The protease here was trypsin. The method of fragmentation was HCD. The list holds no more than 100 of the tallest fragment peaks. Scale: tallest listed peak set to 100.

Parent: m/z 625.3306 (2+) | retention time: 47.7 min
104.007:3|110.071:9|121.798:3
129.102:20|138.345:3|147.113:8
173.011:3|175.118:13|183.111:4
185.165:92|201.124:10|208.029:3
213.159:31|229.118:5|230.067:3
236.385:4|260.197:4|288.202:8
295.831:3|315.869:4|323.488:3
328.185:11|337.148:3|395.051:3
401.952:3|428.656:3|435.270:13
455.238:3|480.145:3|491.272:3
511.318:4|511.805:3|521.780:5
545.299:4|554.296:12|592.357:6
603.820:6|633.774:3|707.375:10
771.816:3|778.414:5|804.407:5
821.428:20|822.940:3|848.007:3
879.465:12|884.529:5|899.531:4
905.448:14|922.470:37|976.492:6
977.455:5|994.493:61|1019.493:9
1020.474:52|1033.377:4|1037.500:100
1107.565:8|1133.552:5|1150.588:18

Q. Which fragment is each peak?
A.
y1 +R: 175.118
y2 +L: 288.202
y3 +F: 435.270
y4 +R[Deamidated]: 592.357
y5 +D: 707.375
y6 +N: 821.428
y7 +T: 922.470
y8 +D: 1037.500
y9 +L: 1150.588
b2 +VL: 213.159
b3 +D: 328.185
y6-NH3: 804.407
y7-NH3: 905.448
y8-H2O: 1019.493
y8-NH3: 1020.474
y9-NH3: 1133.552
a2: 185.165
int. LD-CO: 201.124
int. LD: 229.118

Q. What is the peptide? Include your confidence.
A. VLDTNDR[Deamidated]FLR, 99%

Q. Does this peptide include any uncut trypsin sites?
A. No site was missed.